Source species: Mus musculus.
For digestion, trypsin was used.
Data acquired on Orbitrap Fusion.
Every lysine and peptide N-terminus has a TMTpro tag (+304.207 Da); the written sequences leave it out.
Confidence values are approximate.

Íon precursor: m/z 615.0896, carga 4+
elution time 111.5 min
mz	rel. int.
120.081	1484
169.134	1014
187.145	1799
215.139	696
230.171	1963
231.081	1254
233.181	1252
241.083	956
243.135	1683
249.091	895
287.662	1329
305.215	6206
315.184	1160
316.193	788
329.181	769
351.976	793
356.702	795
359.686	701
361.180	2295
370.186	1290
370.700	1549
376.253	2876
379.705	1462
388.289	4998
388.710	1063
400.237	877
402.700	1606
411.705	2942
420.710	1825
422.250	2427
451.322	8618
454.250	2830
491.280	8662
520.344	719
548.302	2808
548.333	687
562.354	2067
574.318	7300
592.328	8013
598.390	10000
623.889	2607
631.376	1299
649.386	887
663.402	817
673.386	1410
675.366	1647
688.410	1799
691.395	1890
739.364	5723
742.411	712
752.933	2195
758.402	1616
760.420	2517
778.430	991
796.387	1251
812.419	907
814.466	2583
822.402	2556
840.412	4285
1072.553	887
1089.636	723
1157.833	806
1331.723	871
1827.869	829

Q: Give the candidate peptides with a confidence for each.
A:
* ADTM(+15.99)TLEEKSEFK, 0.99

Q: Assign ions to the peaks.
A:
F immonium	120.081
int(TL-CO)	187.145
int(TL)	215.139
int(TM(+15.99)-H2O)	231.081
int(LE)	243.135
int(TM(+15.99))	249.091
whole tag	305.215
b1+	376.253
y1+	451.322
b2+	491.280
int(KS)	520.344
int(EK)	562.354
b3-H2O+	574.318
b3+	592.328
y2+	598.390
y5++	623.889
int(EKS-H2O)	631.376
int(EKS)	649.386
int(EEK-H2O)	673.386
b4-CH4SO+	675.366
y6++	688.410
int(EEK)	691.395
b4+	739.364
y7++	752.933
int(EEKS)	778.430
a5+	812.419
y4+	814.466
b5-H2O+	822.402
b5+	840.412